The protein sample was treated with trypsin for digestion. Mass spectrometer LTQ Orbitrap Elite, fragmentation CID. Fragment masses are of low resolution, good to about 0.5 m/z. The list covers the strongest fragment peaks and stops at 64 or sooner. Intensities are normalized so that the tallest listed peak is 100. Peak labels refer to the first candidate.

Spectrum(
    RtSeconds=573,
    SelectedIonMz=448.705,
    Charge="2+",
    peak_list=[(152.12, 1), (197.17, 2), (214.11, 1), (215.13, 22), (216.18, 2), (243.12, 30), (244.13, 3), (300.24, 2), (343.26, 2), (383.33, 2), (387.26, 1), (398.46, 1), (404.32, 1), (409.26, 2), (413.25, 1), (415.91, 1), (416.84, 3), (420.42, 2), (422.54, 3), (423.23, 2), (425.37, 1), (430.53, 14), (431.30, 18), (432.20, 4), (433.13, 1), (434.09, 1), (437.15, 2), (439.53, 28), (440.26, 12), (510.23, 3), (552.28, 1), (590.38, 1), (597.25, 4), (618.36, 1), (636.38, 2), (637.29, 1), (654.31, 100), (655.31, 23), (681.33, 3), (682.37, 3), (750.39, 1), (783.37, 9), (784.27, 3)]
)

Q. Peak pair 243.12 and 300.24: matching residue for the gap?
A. The observed gap, 57.12, agrees with the residue mass of glycine (G), 57.02.

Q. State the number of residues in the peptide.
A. Length: 8 residues.

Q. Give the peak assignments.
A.
654.31	y6
243.12	b2
439.53	precursor-18^2
655.31	y6 13C
215.13	a2
783.37	y7
597.25	y5
510.23	y4
784.27	y7 13C
300.24	b3

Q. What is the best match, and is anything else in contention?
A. LEGSTM[Oxidation]DK (secure, 99%)